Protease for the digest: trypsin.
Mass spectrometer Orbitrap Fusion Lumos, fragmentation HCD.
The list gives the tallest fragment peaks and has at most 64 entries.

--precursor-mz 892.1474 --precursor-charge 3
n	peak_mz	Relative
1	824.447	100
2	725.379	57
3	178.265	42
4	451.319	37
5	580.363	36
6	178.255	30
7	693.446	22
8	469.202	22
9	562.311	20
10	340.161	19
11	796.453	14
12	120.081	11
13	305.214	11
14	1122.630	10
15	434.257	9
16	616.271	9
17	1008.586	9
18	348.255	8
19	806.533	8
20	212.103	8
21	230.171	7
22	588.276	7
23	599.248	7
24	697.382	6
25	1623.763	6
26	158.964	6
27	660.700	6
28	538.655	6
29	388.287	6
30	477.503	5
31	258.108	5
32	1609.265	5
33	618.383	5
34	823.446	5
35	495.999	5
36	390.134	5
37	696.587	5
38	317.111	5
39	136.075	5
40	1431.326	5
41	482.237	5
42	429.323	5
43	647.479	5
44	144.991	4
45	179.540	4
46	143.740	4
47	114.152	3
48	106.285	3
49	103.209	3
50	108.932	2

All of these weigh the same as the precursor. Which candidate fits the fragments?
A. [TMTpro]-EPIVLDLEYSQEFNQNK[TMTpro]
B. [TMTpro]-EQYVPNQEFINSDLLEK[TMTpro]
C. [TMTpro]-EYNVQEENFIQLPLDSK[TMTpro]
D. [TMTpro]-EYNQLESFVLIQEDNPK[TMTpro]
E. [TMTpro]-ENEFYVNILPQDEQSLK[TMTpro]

B ([TMTpro]-EQYVPNQEFINSDLLEK[TMTpro]). b and y ions matched: 2 for A, 10 for B, 2 for C, 2 for D and 2 for E.

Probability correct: 99%
Fragment annotation: imm(F) = 120.081, imm(Y) = 136.075, internal PN = 212.103, internal QE = 258.108, tag ion = 305.214, internal NSD = 317.111, internal PNQ = 340.161, b(1) = 434.257, y(1) = 451.319, internal PNQE = 469.202, b(2) = 562.311, y(2) = 580.363, internal PNQEF = 616.271, y(3) = 693.446, a(3) = 697.382, b(3) = 725.379, a(4) = 796.453, y(4) = 806.533, b(4) = 824.447, y(6) = 1008.586, y(7) = 1122.630